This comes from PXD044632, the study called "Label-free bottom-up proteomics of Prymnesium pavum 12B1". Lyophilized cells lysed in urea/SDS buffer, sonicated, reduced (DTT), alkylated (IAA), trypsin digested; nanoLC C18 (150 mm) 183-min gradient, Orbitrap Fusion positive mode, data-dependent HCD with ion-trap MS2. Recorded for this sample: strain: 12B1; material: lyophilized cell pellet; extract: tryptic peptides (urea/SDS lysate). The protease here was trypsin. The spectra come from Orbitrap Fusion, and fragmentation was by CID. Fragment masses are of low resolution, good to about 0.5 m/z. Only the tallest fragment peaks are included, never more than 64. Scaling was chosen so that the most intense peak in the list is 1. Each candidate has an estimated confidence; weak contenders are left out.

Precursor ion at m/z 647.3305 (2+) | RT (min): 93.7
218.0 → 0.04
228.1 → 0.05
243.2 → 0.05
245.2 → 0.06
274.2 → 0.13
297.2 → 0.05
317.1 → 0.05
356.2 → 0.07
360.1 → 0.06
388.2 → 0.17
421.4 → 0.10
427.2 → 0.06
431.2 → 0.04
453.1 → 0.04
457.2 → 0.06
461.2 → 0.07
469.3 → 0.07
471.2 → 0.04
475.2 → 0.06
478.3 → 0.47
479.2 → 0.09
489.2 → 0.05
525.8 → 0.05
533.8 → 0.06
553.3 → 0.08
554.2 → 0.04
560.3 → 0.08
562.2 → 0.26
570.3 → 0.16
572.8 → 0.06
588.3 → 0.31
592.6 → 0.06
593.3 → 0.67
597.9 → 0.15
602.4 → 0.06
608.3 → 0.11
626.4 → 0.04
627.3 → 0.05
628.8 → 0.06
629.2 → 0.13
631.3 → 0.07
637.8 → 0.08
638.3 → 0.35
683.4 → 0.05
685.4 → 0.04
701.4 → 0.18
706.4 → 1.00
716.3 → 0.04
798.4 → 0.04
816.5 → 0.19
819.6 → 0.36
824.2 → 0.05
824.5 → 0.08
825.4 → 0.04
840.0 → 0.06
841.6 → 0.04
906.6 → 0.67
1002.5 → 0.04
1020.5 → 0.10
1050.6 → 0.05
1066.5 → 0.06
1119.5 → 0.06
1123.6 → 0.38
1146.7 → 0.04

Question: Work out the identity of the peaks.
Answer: {"274.2": "y2 +VR", "421.4": "y3 +F", "478.3": "y4 +G", "593.3": "y5 +D", "706.4": "y6 +L", "819.6": "y7 +I", "906.6": "y8 +S", "1066.5": "y9 +C(cam)", "533.8": "y9^2", "1123.6": "y10 +G", "562.2": "y10^2", "597.9": "y11^2 +A", "228.1": "b3 +VAG", "388.2": "b4 +C(cam)", "475.2": "b5 +S", "588.3": "b6 +I", "701.4": "b7 +L", "816.5": "b8 +D", "1020.5": "b10 +GF", "1119.5": "b11 +V", "461.2": "y4-NH3", "553.3": "y10-H2O^2", "457.2": "b5-H2O", "570.3": "b6-H2O", "683.4": "b7-H2O", "798.4": "b8-H2O", "1002.5": "b10-H2O", "360.1": "a4", "560.3": "a6", "638.3": "prec-H2O^2", "479.2": "y4 isotope"}

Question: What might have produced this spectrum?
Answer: VAGC(cam)SILDGFVR, 99%

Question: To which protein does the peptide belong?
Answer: Translation initiation factor IF-2, chloroplastic (AB1Y20_008484, A0AB34IRM9), residues 723 to 734.

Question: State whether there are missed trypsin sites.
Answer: No.